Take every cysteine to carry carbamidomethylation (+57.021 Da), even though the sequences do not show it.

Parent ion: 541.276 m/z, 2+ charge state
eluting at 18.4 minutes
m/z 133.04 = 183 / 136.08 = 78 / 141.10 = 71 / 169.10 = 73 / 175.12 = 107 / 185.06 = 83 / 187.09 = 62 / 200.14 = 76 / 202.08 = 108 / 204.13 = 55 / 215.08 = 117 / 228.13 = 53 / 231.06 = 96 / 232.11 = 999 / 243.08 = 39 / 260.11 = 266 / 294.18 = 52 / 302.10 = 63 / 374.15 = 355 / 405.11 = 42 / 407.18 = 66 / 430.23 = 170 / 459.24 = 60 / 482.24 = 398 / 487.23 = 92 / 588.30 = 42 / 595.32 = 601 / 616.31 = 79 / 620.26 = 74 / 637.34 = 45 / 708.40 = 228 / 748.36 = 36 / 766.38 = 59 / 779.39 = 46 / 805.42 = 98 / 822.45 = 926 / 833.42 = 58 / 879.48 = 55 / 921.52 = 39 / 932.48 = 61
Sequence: CVNIIGSYR (prob. 99%)
Bond coverage: 6 of 8
Stretches of unproven order: G6-Y8
Labelled peaks: a1 = 133.04, Imm-Y = 136.08, y1 = 175.12, internal NI-CO = 200.14, internal NI = 228.13, a2 = 232.11, b2 = 260.11, b3 = 374.15, a4 = 459.24, y4 = 482.24, b4 = 487.23, y5 = 595.32, y6 = 708.40, y7-NH3 = 805.42, y7 = 822.45, y8 = 921.52

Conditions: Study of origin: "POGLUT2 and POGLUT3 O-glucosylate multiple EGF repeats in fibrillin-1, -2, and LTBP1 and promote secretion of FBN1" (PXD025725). The biological source of the sample is Homo sapiens. Cleavage enzyme: trypsin. Precursors were fragmented using HCD; instrument: Q Exactive.